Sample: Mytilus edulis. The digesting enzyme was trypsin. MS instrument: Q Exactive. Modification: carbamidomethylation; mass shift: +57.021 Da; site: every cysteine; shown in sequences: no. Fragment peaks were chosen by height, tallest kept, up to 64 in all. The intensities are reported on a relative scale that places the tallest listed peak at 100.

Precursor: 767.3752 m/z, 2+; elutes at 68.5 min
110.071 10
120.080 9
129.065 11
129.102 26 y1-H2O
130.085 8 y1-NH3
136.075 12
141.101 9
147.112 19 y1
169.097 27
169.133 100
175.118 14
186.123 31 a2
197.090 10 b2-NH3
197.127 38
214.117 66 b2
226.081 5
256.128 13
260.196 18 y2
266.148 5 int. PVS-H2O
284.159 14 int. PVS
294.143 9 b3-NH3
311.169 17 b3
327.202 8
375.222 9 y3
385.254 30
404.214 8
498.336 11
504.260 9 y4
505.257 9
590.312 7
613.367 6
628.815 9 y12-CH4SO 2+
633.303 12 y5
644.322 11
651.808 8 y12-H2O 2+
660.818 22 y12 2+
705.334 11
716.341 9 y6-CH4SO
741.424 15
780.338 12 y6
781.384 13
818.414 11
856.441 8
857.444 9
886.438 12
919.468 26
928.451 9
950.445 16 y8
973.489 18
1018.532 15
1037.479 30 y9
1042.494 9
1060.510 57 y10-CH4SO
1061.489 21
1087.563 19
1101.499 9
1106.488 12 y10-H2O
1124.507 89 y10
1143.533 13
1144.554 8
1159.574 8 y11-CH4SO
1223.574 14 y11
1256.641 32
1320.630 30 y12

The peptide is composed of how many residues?
14 amino acid residues.

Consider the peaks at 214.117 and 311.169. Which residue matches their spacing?
Peak-to-peak difference 97.052; matches proline (P), residue mass 97.053.

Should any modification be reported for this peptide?
Yes, the peptide is modified: oxidation on M9.

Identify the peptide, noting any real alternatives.
* VNPVSSGLM(ox)EEDLK (0.99)

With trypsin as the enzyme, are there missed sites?
There are none.

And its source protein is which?
BHMT (MEDL_26446, A0A8S3RSF6), residues 93 to 106; number of other genes with the same peptide: 1.

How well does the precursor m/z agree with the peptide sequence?
Calculated m/z 767.3769 implies an error of -2.2 ppm.

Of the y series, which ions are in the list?
y1, y2, y3, y4, y5, y6, y8, y9, y10, y11 and y12.